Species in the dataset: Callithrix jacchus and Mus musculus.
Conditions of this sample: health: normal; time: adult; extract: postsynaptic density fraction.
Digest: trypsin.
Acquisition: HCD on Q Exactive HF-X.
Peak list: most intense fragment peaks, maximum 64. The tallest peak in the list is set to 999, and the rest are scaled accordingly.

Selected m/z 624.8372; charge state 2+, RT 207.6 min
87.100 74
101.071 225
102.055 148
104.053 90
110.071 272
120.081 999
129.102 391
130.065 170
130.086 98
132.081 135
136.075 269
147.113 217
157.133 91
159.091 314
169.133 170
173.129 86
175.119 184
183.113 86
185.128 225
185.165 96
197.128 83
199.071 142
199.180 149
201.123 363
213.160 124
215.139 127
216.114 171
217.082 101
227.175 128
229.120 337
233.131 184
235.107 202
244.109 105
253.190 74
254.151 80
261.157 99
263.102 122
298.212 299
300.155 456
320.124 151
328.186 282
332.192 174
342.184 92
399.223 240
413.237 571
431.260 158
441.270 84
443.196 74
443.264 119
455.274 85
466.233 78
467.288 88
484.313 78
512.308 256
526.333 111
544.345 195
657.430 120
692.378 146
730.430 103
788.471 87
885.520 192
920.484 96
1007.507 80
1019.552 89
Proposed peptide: ESFPMILVANK
Posterior probability: 99%
Modified residues: none; Formula: C57H93N13O16S; Error: +1.2 ppm; Share of listed intensity explained: 31%; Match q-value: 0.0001; Precursor neutral mass: 1247.660 Da; Order not fixed by the main ion series: E1-S2
Matched peaks: a1 at 102.055; M immonium at 104.053; F immonium at 120.081; y1-H2O at 129.102; y1-NH3 at 130.086; y1 at 147.113; b2-H2O at 199.071; b2 at 217.082; y2 at 261.157; y3 at 332.192; PMI internal at 342.184; y4 at 431.260; b4-H2O at 443.196; y8++ at 443.264; y5 at 544.345; y6 at 657.430; y7 at 788.471; y8 at 885.520